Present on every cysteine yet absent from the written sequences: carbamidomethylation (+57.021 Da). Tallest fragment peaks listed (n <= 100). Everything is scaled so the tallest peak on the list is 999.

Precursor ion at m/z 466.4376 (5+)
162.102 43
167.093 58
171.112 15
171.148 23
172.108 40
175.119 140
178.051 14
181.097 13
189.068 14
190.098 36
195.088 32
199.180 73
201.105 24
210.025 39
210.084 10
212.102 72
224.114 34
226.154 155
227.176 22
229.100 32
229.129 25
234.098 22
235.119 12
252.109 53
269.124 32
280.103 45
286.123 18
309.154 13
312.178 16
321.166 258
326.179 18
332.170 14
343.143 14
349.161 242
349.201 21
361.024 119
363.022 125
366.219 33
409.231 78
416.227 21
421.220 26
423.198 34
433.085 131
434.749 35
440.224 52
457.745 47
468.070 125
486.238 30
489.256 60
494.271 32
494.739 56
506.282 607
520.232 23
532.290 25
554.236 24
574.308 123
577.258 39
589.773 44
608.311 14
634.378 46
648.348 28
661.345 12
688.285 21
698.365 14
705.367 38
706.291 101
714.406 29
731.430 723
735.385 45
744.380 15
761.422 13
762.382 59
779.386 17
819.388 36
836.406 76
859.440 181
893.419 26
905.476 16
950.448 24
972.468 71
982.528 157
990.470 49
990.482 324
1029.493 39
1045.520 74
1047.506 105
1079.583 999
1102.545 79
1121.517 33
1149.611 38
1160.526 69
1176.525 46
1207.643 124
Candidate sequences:
  MPGGPKPGGGPGMGAPGGHPKPPHR: very high, 99%
Modifications: none | Chemical formula: C101H158N34O26S2 | Calculated monoisotopic mass: 2327.1528 Da | Precursor error: -0.5 ppm | Intensity explained: 64% | Bonds covered: 17 of 24 | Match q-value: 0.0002 | Protein: Splicing factor proline and glutamine rich (Sfpq, A0ABZ3NND6) | Protein positions: 225-249 | Precursor neutral mass: 2327.152 Da
Labelled peaks: 167.093: int GH-CO, 175.119: y(1)+, 189.068: int GM, 195.088: int GH, 201.105: a(2)+, 212.102: int PGG, 226.154: int PK, 229.100: b(2)+, 235.119: int HP, 252.109: int GGH, 269.124: int PGGG, 286.123: b(3)+, 309.154: int PGGP, 312.178: y(2)+, 332.170: int PPH, 343.143: b(4)+, 349.161: int PGGH, 366.219: y(6)++, 409.231: y(3)+, 423.198: int PGGGPG, 434.749: y(7)++, 489.256: y(4)-NH3+, 494.271: int PKPGGG, 506.282: y(4)+, 574.308: int PGGHPK, 589.773: b(14)++, 634.378: y(5)+, 714.406: y(6)-NH3+, 731.430: y(6)+, 779.386: b(9)+, 819.388: b(10)-NH3+, 836.406: b(10)+, 972.468: b(12)-H2O+, 982.528: y(9)+, 990.482: b(12)+, 1079.583: y(10)+, 1121.517: b(13)+, 1160.526: b(14)-H2O+, 1207.643: y(12)+

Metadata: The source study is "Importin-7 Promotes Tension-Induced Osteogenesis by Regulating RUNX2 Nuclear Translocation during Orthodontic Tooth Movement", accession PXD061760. Species sampled: Rattus norvegicus. Sample details: material: bone marrow mesenchymal stem cells (lysate); pull-down: anti-IPO7 antibody; extract: immunoprecipitate. Digestion enzyme: trypsin. The instrument was Q Exactive. These are deconvoluted peaks, so an ion of higher charge, the precursor included, can appear at its 1+ m/z.